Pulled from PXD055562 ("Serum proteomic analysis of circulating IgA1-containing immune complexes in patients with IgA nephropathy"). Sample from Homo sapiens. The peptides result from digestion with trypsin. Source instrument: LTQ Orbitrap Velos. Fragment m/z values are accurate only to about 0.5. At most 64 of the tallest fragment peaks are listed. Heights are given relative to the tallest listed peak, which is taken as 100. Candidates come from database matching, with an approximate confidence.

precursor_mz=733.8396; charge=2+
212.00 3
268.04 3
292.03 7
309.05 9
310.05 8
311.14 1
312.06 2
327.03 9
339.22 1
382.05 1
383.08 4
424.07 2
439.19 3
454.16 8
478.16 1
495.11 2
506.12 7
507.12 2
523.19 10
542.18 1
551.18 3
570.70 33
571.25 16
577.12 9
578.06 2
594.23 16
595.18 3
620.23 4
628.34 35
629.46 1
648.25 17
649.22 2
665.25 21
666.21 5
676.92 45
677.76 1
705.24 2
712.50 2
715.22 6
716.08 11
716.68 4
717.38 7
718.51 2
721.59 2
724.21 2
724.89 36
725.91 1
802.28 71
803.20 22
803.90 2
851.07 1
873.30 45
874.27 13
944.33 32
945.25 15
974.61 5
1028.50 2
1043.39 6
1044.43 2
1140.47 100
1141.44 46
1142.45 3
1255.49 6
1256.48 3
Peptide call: NPDPVAAPYCYTR, secure
Elemental formula: C65H95N17O20S
Explained intensity: 85%
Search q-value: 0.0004
Neutral mass: 1465.665 Da
Stretches of unproven order: Y11-R13
Explained peaks: {"b2": 212.00, "b3-H2O": 309.05, "b3": 327.03, "b4": 424.07, "y3": 439.19, "b5-NH3": 506.12, "b5-NH3 M+1": 507.12, "b5": 523.19, "y4": 542.18, "y10++": 570.70, "b6-NH3": 577.12, "b6-NH3 M+1": 578.06, "b6": 594.23, "b6 M+1": 595.18, "y11++": 628.34, "b7-NH3": 648.25, "b7-NH3 M+1": 649.22, "b7": 665.25, "b7 M+1": 666.21, "y12++": 676.92, "y5": 705.24, "precursor-H2O++": 724.89, "y6": 802.28, "y6 M+1": 803.20, "y7": 873.30, "y7 M+1": 874.27, "y8": 944.33, "y8 M+1": 945.25, "y9": 1043.39, "y9 M+1": 1044.43, "y10": 1140.47, "y10 M+1": 1141.44, "y11": 1255.49, "y11 M+1": 1256.48}